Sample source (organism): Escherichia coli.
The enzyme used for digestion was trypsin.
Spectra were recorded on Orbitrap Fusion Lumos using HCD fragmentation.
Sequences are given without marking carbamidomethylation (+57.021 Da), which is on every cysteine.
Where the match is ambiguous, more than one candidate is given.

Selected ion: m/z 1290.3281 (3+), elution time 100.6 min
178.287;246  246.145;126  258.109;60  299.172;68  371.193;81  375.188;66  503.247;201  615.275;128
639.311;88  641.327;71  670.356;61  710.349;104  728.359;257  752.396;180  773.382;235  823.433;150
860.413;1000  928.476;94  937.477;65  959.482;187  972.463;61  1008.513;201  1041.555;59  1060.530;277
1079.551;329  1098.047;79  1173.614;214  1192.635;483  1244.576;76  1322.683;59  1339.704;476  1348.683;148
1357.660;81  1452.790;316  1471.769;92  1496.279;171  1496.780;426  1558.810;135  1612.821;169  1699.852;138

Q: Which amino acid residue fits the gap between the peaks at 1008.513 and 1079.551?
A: A residue mass of 71.037, that of alanine (A), matches the observed gap of 71.038.

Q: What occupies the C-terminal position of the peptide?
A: N, asparagine.

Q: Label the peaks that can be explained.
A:
246.15 y_2+
258.11 int(QE)
299.17 b_3+
371.19 int(QEL)
375.19 y_3+
503.25 y_4+
639.31 b_6+
641.33 y_6-H2O+
752.40 b_7+
773.38 y_8+
823.43 b_8+
860.41 y_9+
937.48 b_9+
959.48 y_10+
1008.51 b_10+
1060.53 y_11+
1079.55 b_11+
1173.61 y_12+
1192.64 b_12+
1322.68 b_13-NH3+
1339.70 b_13+
1452.79 b_14+
1471.77 y_15+
1558.81 y_16+
1612.82 b_15+
1699.85 b_16+

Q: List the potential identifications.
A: LGQPQDIANAALFLCSPAASWVSGQILTVSGGGVQELN
Probability correct: 99%

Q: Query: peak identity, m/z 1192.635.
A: That peak, m/z 1192.635, is b_12+: the first 12 residues (LGQPQDIANAAL), charge 1+.

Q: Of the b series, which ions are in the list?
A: b3, b6, b7, b8, b9, b10, b11, b12, b13, b14, b15 and b16.